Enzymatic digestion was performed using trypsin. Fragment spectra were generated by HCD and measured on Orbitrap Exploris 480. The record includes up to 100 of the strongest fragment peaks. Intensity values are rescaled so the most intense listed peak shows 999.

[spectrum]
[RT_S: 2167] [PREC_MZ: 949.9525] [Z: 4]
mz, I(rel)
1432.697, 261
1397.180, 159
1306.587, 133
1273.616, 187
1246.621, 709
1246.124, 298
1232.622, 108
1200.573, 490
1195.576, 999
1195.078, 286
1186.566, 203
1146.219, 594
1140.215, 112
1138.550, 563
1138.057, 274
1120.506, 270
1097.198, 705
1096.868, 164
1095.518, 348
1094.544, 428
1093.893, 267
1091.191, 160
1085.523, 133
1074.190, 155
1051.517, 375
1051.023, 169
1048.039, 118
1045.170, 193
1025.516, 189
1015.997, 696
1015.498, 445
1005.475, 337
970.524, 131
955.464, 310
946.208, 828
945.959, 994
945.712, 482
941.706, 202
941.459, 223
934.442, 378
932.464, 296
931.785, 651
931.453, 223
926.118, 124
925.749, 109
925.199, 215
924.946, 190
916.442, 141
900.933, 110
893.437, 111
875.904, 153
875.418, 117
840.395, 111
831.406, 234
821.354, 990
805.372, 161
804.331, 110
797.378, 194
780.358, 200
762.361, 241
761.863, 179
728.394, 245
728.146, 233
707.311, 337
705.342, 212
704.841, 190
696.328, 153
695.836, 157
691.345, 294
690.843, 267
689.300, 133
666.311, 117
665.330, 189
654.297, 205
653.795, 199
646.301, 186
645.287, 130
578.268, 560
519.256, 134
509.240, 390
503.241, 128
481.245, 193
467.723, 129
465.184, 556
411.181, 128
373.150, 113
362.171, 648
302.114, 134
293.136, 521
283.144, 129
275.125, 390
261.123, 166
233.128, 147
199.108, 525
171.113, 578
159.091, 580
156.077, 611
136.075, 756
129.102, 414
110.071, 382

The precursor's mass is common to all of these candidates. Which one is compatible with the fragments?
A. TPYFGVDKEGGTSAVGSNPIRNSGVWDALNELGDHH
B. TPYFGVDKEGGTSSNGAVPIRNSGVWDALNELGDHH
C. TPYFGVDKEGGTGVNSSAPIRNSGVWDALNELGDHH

Best fit: C

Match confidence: 99%
Fragment assignments:
* 110.071 = immonium H
* 136.075 = immonium Y
* 156.077 = y1
* 159.091 = immonium W
* 171.113 = a2
* 199.108 = b2
* 233.128 = PY-CO internal
* 261.123 = PY internal
* 275.125 = y2-H2O
* 293.136 = y2
* 302.114 = WD internal
* 362.171 = b3
* 373.150 = WDA internal
* 411.181 = y7^2
* 465.184 = y4
* 467.723 = y8^2
* 481.245 = a4
* 503.241 = y9^2
* 509.240 = b4
* 519.256 = b9^2
* 578.268 = y5
* 645.287 = y11-NH3^2
* 646.301 = b13-H2O^2
* 653.795 = y11^2
* 654.297 = y11^2 isotope
* 665.330 = b6
* 689.300 = y6-H2O
* 695.836 = b14-H2O^2
* 696.328 = b14-NH3^2
* 704.841 = b14^2
* 705.342 = b14^2 isotope
* 707.311 = y6
* 761.863 = b15^2
* 762.361 = b15^2 isotope
* 780.358 = b7
* 804.331 = y7-NH3
* 805.372 = b16^2
* 821.354 = y7
* 875.904 = b18-NH3^2
* 931.453 = b27^3
* 931.785 = b27^3 isotope
* 934.442 = y8
* 1005.475 = y9
* 1015.498 = y18^2
* 1015.997 = y18^2 isotope
* 1051.023 = y19^2
* 1051.517 = y19^2 isotope
* 1085.523 = y20-H2O^2
* 1096.868 = y32^3
* 1120.506 = y10
* 1138.057 = y21^2
* 1138.550 = y21^2 isotope
* 1186.566 = y22-NH3^2
* 1195.078 = y22^2
* 1246.124 = b25^2
* 1246.621 = b25^2 isotope
* 1306.587 = y11